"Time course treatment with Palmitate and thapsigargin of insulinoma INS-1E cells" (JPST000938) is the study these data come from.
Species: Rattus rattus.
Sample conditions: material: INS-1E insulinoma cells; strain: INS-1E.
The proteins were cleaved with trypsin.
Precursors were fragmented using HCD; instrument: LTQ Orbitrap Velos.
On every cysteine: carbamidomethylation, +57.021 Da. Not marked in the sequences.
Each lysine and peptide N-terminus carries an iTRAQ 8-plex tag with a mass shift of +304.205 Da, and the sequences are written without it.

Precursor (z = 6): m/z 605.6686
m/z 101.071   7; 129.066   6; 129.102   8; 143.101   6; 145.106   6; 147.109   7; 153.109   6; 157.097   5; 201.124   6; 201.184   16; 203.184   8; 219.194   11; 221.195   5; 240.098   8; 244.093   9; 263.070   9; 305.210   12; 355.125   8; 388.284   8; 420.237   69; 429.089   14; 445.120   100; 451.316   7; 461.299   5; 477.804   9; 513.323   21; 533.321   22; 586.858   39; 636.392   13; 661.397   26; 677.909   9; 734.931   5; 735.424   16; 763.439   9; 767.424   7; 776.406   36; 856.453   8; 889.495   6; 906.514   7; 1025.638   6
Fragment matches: b_1 at 420.237, y_7^2 at 586.858, b_4 at 776.406, b_2 at 533.321, y_6^2 at 513.323, y_10-CH4SO^2 at 735.424, y_8^2 at 636.392, intact tag at 305.210, y_5^2 at 477.804, internal QD at 244.093, internal DM[Oxidation] at 263.070, b_8^2 at 763.439, internal GV-CO at 129.102, y_1 at 451.316, y_10^2 at 767.424, immonium Q at 101.071, b_5 at 889.495, y_6 at 1025.638, internal GV at 157.097, b_7^2 at 734.931
Potential peptides:
* DIQDLKFGVEQDVDM[Oxidation]VFASFIRK - secure
Modified residues: oxidation on M15
Monoisotopic mass: 3627.9739 Da
Intensity explained: 54%
Cleavages seen: 12 of 22
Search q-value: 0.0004
Observed mass: 3627.968 Da
Stretches of unproven order: Q3-D4, K6-F7, V9-V13, D14-M15, S19-R22